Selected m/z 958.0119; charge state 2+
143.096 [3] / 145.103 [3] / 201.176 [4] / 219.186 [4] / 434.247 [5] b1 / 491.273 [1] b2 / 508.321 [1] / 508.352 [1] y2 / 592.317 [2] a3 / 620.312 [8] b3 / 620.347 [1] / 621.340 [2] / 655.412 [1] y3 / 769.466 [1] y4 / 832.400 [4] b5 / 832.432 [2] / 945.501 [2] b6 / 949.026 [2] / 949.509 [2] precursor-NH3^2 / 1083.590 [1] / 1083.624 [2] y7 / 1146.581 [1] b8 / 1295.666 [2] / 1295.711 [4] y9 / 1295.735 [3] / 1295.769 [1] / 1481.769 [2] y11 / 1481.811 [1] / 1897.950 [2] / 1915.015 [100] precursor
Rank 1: (+304.21)-EGEPDLSNNFGK(+304.21)
Assignment confidence: high
PTMs: an iTRAQ 8-plex tag on the N-terminus and an iTRAQ 8-plex tag on K12; Molecular formula: C69[13C]14H131N21[15N]2O28; Theoretical neutral mass: 1913.9944 Da; Backbone bonds with an ion: 8 of 11; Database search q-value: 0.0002; Measured neutral mass: 1914.009 Da

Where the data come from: The sample is from Arachis hypogaea. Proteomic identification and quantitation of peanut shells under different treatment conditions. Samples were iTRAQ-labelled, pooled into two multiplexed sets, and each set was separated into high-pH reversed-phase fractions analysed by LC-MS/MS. The sample: run type: fraction series; material: shell; extract: high-pH reversed-phase peptide fraction; itraq channels: mixed treatment conditions. Digestion: trypsin. Instrument: TripleTOF 5600.